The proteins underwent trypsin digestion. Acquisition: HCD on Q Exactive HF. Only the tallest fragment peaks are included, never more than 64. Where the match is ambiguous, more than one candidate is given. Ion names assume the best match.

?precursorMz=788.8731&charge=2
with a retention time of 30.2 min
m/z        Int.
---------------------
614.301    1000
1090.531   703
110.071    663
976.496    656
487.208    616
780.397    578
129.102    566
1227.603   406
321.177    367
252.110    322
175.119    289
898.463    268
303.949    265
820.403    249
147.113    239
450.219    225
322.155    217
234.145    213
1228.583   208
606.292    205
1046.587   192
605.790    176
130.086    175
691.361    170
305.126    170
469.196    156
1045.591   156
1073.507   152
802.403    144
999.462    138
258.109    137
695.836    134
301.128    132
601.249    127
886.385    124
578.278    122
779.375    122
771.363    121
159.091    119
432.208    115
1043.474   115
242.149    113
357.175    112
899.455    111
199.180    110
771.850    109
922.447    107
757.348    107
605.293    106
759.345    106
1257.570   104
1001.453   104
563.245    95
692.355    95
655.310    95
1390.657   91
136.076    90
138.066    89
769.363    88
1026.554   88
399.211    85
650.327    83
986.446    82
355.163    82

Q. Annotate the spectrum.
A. immonium H 110.071, y(1)-H2O 129.102, y(1)-NH3 130.086, immonium Y 136.076, y(1) 147.113, immonium W 159.091, y(2) 234.145, LQ internal 242.149, HN internal 252.110, QE internal 258.109, YH internal 301.128, y(3) 321.177, a(2) 322.155, y(4)-H2O 432.208, y(4) 450.219, b(3)-H2O 469.196, b(3) 487.208, y(5) 578.278, b(4) 601.249, y(11)-H2O^2 605.293, y(11)-NH3^2 605.790, y(11)-NH3^2 iso1 606.292, y(11)^2 614.301, y(6) 691.361, y(12)^2 695.836, b(6) 757.348, y(7) 820.403, b(7) 886.385, y(9) 976.496, b(8) 999.462, y(10)-NH3 1073.507, y(10) 1090.531, y(11) 1227.603, y(12) 1390.657

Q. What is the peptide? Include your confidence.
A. WYHNGVELQESSK (0.99)

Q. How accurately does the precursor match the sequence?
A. The calculated value is m/z 788.8732, and the resulting error is -0.1 ppm.

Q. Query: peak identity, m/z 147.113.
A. Peak m/z 147.113 -> y(1): the last residue (K), charge 1+.